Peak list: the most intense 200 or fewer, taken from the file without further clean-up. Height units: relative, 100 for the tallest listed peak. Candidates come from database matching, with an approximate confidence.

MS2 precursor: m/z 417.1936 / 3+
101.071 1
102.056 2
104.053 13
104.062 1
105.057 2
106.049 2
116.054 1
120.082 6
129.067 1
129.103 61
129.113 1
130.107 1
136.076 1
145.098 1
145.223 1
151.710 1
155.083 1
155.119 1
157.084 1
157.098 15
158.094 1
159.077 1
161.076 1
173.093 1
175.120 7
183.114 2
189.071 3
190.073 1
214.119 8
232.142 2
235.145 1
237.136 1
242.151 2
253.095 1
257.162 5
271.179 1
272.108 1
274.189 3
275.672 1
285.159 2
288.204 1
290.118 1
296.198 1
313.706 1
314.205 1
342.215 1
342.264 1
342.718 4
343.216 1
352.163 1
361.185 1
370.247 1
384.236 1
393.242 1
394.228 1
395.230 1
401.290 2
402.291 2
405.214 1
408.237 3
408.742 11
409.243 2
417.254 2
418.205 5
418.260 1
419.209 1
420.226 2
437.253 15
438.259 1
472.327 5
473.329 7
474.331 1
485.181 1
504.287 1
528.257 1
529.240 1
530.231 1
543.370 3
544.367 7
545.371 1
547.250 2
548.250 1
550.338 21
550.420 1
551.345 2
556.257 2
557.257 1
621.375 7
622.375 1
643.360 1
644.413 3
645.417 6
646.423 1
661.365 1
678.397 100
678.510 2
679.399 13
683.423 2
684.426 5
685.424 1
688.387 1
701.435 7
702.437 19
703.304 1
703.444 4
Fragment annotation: immonium E = 102.06, immonium F = 120.08, immonium R = 129.11, y1-NH3 = 158.09, y1 = 175.12, y2 = 232.14, b2 = 237.14, b3 = 352.16, y3 = 361.19, a5 = 528.26, y5-H2O = 529.24, y5 = 547.25, y5 M+1 = 548.25, b5 = 556.26, b5 M+1 = 557.26
Putative peptide: VHDFGFEGEGR
Confidence in the match: 0.90
Molecular formula: C55H76N16O18; Monoisotopic mass: 1248.5523 Da; Intensity explained: 6%; Backbone bonds with an ion: 7 of 10; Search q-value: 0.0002
Probable second peptide in the scan: MGTAALLR, charge 2, m/z 416.74; its peaks: b2 = 189.07, y2 = 288.20, b3 = 290.12, y3 = 401.29, y4 = 472.33, y6 = 644.41, y7 = 701.44

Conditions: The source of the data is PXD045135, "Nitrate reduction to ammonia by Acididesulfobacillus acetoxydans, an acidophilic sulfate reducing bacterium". The sample is from Acididesulfobacillus acetoxydans. Sample conditions: strain: DSM 29876; material: cells; medium: anoxic basal medium with glycerol and yeast extract; time: mid-exponential phase; treatment: nitrate as electron acceptor (20 mM nitrate). Protease used: trypsin. Spectra were recorded on Orbitrap Exploris 480 using HCD fragmentation.